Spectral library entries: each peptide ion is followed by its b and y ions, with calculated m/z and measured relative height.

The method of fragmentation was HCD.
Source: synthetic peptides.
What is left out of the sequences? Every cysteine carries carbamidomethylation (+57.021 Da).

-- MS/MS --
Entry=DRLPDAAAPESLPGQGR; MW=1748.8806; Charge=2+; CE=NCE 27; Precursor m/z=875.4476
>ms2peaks
• 175.12:7 y1
• 272.14:7 b2
• 385.22:7 b3
• 454.24:2 b9^2
• 482.27:4 b4
• 514.27:10 y5
• 597.30:56 b5
• 627.36:2 y6
• 668.34:2 b6
• 683.34:4 y14^2
• 714.39:13 y7
• 739.37:2 b7
• 739.88:1 y15^2
• 810.41:10 b8
• 817.93:100 y16^2
• 940.48:13 y9
• 1011.52:5 y10
• 1036.51:8 b10
• 1082.56:4 y11
• 1123.54:2 b11
• 1153.60:37 y12
• 1236.62:10 b12
• 1365.68:7 y14
• 1478.76:4 y15
• 1575.78:1 b16

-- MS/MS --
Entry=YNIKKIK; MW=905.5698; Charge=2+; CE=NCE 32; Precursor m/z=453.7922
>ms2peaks
• 147.11:32 y1
• 260.20:19 y2
• 278.11:100 b2
• 372.26:36 y6^2
• 388.29:32 y3
• 391.20:8 b3
• 516.39:58 y4
• 629.47:60 y5
• 647.39:13 b5
• 743.51:38 y6
• 760.47:15 b6

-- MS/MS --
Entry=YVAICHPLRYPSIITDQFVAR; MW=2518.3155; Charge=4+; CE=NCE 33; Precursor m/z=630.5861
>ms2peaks
• 175.12:46 y1
• 246.16:12 y2
• 263.14:32 b2
• 334.18:18 b3
• 345.22:20 y3
• 492.29:44 y4
• 620.35:56 y5
• 637.33:8 b10^2
• 638.35:12 y16^3
• 705.37:20 y12^2
• 729.37:34 b12^2
• 735.38:34 y6
• 753.07:28 y19^3
• 782.41:16 b20^3
• 783.43:10 y13^2
• 785.91:16 b13^2
• 786.09:10 y20^3
• 836.43:68 y7
• 839.97:10 y14^2
• 842.46:18 b14^2
• 888.49:100 y15^2
• 949.51:22 y8
• 950.49:20 b16^2
• 957.02:26 y16^2
• 1037.04:26 y17^2

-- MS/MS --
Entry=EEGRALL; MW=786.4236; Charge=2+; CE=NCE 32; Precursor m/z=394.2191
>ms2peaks
• 132.10:63 y1
• 245.19:7 y2
• 472.22:8 b4
• 472.32:3 y4
• 529.35:100 y5
• 543.25:7 b5
• 656.34:7 b6
• 658.39:25 y6

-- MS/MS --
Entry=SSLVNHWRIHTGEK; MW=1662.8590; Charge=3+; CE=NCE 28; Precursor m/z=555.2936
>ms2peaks
• 147.11:12 y1
• 175.07:22 b2
• 276.16:1 y2
• 288.16:15 b3
• 333.18:3 y3
• 387.22:3 b4
• 420.74:4 y7^2
• 434.22:7 y4
• 490.76:3 b8^2
• 513.78:16 y8^2
• 547.30:2 b9^2
• 571.28:2 y5
• 582.31:17 y9^2
• 615.83:8 b10^2
• 638.33:4 b6
• 639.33:74 y10^2
• 666.35:2 b11^2
• 684.37:3 y6
• 688.86:100 y11^2
• 694.86:4 b12^2
• 745.40:86 y12^2
• 759.38:20 b13^2
• 788.92:18 y13^2
• 840.47:1 y7
• 1026.55:2 y8

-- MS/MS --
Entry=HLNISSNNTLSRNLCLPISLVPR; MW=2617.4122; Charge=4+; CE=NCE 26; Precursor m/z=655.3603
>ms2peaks
• 175.12:2 y1
• 251.15:6 b2
• 272.17:6 y2
• 286.18:2 y5^2
• 371.24:11 y3
• 391.25:70 y7^2
• 440.72:5 b8^2
• 447.79:5 y8^2
• 478.28:3 b4
• 484.32:13 y4
• 491.24:21 b9^2
• 522.28:8 b14^3
• 565.31:4 b5
• 571.36:73 y5
• 591.30:2 b11^2
• 613.32:2 b16^3
• 645.67:3 b17^3
• 669.35:2 b12^2
• 684.44:18 y6
• 726.37:13 b13^2
• 762.94:14 y13^2
• 766.38:6 b7
• 781.49:100 y7
• 782.91:26 b14^2
• 819.48:17 y14^2
• 862.93:68 b15^2
• 870.00:7 y15^2
• 880.43:4 b8
• 894.58:5 y8
• 919.47:72 b16^2
• 981.47:2 b9
• 1024.54:2 b18^2
• 1068.05:2 b19^2

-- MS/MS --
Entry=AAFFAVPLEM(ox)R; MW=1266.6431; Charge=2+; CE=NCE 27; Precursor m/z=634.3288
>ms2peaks
• 143.08:2 b2
• 290.15:21 b3
• 322.15:2 y2
• 331.17:3 y5^2
• 437.22:10 b4
• 508.26:20 b5
• 563.29:2 y9^2
• 564.28:2 y4
• 607.32:8 b6
• 661.33:100 y5
• 760.40:25 y6
• 831.44:30 y7
• 978.51:13 y8
• 1125.58:2 y9

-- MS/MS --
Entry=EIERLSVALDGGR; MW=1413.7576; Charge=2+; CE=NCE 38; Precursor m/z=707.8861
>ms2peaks
• 175.12:19 y1
• 243.13:8 b2
• 289.16:100 y3
• 404.19:5 y4
• 517.27:6 y5
• 522.30:15 y10^2
• 528.28:9 b4
• 586.82:2 y11^2
• 588.31:16 y6
• 641.36:1 b5
• 643.36:13 y12^2
• 687.38:10 y7
• 728.39:5 b6
• 774.41:29 y8
• 827.46:6 b7
• 887.49:18 y9
• 898.50:14 b8
• 1011.58:6 b9
• 1126.61:41 b10
• 1240.65:2 b12

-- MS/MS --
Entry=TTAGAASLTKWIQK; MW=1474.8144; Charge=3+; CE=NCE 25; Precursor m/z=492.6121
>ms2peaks
• 147.11:4 y1
• 203.10:18 b2
• 275.17:2 y2
• 502.30:2 y8^2
• 537.82:5 y9^2
• 573.34:4 y10^2
• 574.33:3 y4
• 601.85:33 y11^2
• 637.37:100 y12^2
• 687.89:13 y13^2
• 702.43:2 y5
• 803.48:3 y6
• 916.56:1 y7
• 1003.59:2 y8

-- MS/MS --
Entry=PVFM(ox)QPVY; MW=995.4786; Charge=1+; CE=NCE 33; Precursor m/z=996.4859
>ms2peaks
• 197.13:100 b2
• 281.15:27 y2
• 344.20:96 b3
• 378.20:61 y3
• 491.23:94 b4
• 506.26:22 y4
• 619.29:99 b5
• 716.34:13 b6
• 815.41:27 b7

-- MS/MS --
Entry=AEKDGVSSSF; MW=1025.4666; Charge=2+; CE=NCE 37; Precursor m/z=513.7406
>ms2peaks
• 166.09:100 y1
• 201.09:12 b2
• 253.12:53 y2
• 300.65:1 b6^2
• 329.18:2 b3
• 340.15:2 y3
• 444.21:9 b4
• 501.23:4 b5
• 600.30:12 b6
• 687.33:7 b7
• 774.36:5 b8
• 826.39:11 y8
• 861.39:2 b9

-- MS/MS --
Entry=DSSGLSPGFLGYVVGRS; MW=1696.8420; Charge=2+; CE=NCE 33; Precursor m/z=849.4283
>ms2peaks
• 203.07:6 b2
• 262.15:2 y2
• 290.10:2 b3
• 319.17:20 y3
• 347.12:13 b4
• 418.24:15 y4
• 460.20:11 b5
• 517.31:12 y5
• 547.24:10 b6
• 576.31:19 y11^2
• 619.83:6 y12^2
• 680.37:6 y6
• 737.39:31 y7
• 848.38:1 b9
• 850.48:20 y8
• 997.55:6 y9
• 1054.57:11 y10
• 1151.62:100 y11
• 1238.65:39 y12
• 1351.74:2 y13
• 1408.76:1 y14

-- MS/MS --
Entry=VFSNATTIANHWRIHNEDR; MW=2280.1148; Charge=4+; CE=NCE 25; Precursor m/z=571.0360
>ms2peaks
• 175.12:4 y1
• 247.14:20 b2
• 290.15:3 y2
• 334.18:3 b3
• 470.24:1 y7^2
• 554.61:4 y13^3
• 563.28:5 y8^2
• 588.30:18 y14^3
• 611.97:11 y15^3
• 620.30:1 b6
• 631.81:3 y9^2
• 649.99:14 y16^3
• 679.00:100 y17^3
• 688.83:5 y10^2
• 724.35:18 y11^2
• 728.02:31 y18^3
• 780.89:12 y12^2
• 831.42:20 y13^2
• 881.94:22 y14^2
• 917.46:11 y15^2
• 974.48:3 y16^2